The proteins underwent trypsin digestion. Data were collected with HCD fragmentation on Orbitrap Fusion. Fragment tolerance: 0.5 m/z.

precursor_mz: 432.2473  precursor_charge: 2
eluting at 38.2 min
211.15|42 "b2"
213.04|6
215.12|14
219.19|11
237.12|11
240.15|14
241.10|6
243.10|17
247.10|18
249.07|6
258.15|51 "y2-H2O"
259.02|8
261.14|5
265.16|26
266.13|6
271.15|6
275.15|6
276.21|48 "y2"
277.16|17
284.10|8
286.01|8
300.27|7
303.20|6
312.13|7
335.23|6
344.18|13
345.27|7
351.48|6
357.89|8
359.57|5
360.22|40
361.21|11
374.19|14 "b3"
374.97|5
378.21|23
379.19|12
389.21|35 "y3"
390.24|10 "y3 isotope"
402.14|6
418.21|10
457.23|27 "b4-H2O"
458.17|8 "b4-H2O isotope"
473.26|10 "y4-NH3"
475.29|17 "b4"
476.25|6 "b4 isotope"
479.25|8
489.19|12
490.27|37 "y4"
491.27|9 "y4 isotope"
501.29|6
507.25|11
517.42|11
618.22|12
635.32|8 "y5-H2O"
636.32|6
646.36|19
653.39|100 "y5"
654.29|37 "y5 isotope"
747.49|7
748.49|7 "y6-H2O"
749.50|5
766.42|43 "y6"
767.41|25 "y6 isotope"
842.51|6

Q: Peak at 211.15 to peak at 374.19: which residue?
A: The gap amounts to 163.04; the matching residue is tyrosine (Y) at residue mass 163.06.

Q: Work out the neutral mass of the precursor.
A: Taking the proton mass 1.00728 off the m/z and then multiplying by 2 gives 862.480 Da.

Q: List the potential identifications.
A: PIYTIEK
Posterior probability: 99%